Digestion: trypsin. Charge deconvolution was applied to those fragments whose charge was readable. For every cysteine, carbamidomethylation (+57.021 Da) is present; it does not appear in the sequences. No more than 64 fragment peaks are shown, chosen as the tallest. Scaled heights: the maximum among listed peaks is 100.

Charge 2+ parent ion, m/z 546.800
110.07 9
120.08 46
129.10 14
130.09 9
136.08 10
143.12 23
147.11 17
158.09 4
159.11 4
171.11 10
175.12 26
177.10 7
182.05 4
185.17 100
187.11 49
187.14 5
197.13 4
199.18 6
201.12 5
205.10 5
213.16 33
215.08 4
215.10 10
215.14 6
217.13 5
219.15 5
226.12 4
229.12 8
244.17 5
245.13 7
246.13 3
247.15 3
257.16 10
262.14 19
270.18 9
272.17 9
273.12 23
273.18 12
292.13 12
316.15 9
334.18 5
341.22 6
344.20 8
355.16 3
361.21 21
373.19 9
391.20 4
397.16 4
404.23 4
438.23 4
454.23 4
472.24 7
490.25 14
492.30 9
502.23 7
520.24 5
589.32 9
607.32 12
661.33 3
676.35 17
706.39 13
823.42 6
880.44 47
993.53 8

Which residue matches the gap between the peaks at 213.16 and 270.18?
Here the gap is 57.02, a match for glycine (G) with its residue mass of 57.02.

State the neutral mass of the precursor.
Multiplying (m/z − 1.00728) by 2 gives a neutral mass of 1091.585 Da.

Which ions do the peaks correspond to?
147.11 y1 +K; 262.14 y2 +D; 361.21 y3 +V; 490.25 y4 +E; 589.32 y5 +V; 676.35 y6 +S; 823.42 y7 +F; 880.44 y8 +G; 993.53 y9 +L; 213.16 b2 +VL; 270.18 b3 +G; 129.10 y1-18; 130.09 y1-17; 472.24 y4-18; 185.17 a2; 143.12 internal LG-28; 159.11 internal SV-28; 171.11 internal LG; 177.10 internal GF-28; 187.11 internal SV; 201.12 internal VE-28; 205.10 internal GF; 215.10 internal VD; 229.12 internal VE; 292.13 internal GFS; 316.15 internal SVE; 334.18 internal FSV; 391.20 internal GFSV; 120.08 Imm-F

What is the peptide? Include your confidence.
VLGFSVEVDK
Reliability: very high

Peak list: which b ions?
b2 and b3.

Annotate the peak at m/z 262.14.
m/z 262.14 corresponds to y2, i.e. the last 2 residues (DK), charge 1+.

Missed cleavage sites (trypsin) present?
Missed sites: 0.

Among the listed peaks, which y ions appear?
y1, y2, y3, y4, y5, y6, y7, y8 and y9.